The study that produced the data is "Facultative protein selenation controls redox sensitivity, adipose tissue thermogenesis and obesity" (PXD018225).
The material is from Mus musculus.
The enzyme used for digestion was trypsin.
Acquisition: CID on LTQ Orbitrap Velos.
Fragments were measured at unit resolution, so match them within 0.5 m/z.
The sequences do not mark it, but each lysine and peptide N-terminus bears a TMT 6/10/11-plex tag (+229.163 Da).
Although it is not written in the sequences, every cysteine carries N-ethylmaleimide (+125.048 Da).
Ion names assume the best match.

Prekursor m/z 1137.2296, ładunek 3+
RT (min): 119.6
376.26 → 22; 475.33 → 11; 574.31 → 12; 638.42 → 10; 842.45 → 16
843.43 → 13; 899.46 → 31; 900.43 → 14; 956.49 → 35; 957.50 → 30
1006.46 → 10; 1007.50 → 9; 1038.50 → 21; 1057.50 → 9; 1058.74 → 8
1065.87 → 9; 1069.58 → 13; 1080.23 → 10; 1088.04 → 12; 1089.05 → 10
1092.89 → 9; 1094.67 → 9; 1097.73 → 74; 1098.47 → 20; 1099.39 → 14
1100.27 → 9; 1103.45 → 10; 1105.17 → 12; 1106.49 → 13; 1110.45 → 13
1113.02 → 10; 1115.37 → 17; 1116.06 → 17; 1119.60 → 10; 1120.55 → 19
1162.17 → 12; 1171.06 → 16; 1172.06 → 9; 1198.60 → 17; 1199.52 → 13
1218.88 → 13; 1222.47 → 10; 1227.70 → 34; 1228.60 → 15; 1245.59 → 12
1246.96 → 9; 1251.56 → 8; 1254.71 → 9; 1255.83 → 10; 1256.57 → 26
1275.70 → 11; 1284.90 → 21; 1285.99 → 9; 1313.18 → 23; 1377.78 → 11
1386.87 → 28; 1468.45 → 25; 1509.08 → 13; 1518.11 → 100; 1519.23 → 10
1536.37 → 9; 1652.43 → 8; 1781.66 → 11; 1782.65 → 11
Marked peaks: {"376.26": "y1", "475.33": "y2", "574.31": "b3", "638.42": "y3", "842.45": "y5", "899.46": "y6", "900.43": "y6 M+1", "956.49": "y7", "1006.46": "b7", "1069.58": "y8", "1094.67": "y18²⁺", "1097.73": "b18-H2O²⁺", "1106.49": "b18²⁺", "1162.17": "b19-H2O²⁺", "1171.06": "b19²⁺", "1198.60": "y9", "1199.52": "y9 M+1", "1222.47": "b9", "1227.70": "b20²⁺", "1256.57": "b21²⁺", "1275.70": "b22-H2O²⁺", "1313.18": "b23²⁺", "1377.78": "b24-H2O²⁺", "1386.87": "b24²⁺", "1518.11": "b26²⁺", "1781.66": "b14", "1782.65": "b14 M+1"}
Shortlist:
1) NETPFSTSEDSDLETETVELGGGFYVK | 0.99
Monoisotopic mass: 3408.6502 Da | Mass error: +4.9 ppm | Cleavages seen: 13 of 26 | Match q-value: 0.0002 | Observed mass: 3408.667 Da